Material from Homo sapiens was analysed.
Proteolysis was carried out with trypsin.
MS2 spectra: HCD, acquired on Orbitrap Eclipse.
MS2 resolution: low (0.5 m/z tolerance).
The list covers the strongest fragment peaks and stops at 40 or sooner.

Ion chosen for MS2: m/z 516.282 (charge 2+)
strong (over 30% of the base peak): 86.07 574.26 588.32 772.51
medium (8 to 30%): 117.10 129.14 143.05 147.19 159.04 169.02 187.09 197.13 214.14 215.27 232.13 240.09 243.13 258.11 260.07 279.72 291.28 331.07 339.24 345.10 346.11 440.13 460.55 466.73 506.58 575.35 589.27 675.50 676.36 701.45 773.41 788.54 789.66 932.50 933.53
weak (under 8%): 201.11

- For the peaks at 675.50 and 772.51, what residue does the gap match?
  gap=97.01; residue=proline (P); residue mass=97.05

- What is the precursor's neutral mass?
  The value is 1030.549 Da, the product of (m/z − 1.00728) and 2.

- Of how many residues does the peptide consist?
  Peptide length = 9 residues.

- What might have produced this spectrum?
  C[Carbamidomethyl]VPTDKAIK (prob. 95%)

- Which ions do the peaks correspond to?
  147.19: y(1) +K
331.07: y(3) +AI
574.26: y(5) +DK
675.50: y(6) +T
772.51: y(7) +P
701.45: b(6)
129.14: y(1)-H2O
339.24: b(3)-H2O
440.13: b(4)-H2O
232.13: a(2)
243.13: y(2)-NH3 or b(2)-NH3
260.07: b(2) or y(2)
86.07: imm(L/I)
575.35: y(5) 13C
773.41: y(7) 13C